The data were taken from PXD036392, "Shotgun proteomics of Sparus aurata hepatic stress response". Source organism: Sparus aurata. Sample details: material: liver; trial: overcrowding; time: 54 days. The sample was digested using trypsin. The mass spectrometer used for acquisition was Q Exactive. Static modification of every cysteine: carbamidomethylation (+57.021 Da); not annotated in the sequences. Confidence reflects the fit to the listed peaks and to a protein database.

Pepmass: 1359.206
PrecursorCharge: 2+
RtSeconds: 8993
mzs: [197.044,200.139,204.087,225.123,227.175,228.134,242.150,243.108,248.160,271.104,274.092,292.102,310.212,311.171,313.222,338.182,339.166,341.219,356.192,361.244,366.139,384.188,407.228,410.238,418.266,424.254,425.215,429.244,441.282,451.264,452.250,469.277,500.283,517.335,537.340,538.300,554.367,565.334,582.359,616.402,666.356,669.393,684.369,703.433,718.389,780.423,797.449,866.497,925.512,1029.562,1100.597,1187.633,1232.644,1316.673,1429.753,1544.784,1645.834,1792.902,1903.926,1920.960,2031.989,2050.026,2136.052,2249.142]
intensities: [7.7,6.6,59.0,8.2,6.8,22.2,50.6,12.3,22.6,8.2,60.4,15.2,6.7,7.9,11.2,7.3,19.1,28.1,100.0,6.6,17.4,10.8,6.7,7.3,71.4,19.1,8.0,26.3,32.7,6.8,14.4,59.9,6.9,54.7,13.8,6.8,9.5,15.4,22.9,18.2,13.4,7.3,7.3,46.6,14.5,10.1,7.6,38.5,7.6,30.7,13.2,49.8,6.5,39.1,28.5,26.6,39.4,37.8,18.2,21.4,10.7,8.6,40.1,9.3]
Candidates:
1. LQNLLSQQFTDLESAYYSVVGLTK (secure)
Matched intensity: 76%; Cleavages seen: 21 of 23; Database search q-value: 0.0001; Measured neutral mass: 2716.397 Da
Ion assignments: 248.160: y(2) | 361.244: y(3) | 418.266: y(4) | 517.335: y(5) | 616.402: y(6) | 703.433: y(7) | 866.497: y(8) | 1029.562: y(9) | 1100.597: y(10) | 1187.633: y(11) | 1316.673: y(12) | 1429.753: y(13) | 1544.784: y(14) | 1645.834: y(15) | 1792.902: y(16) | 1920.960: y(17) | 2136.052: y(19) | 2249.142: y(20) | 242.150: b(2) | 356.192: b(3) | 469.277: b(4) | 582.359: b(5) | 669.393: b(6) | 797.449: b(7) | 925.512: b(8) | 1903.926: y(17)-NH3 | 2031.989: y(18)-NH3 | 225.123: b(2)-NH3 | 338.182: b(3)-H2O | 339.166: b(3)-NH3 | 451.264: b(4)-H2O | 452.250: b(4)-NH3 | 565.334: b(5)-NH3 | 780.423: b(7)-NH3 | 441.282: a(4) | 554.367: a(5) | 200.139: int(NL-CO) | 227.175: int(LL) | 228.134: int(NL) | 243.108: int(QN) | 341.219: int(NLL)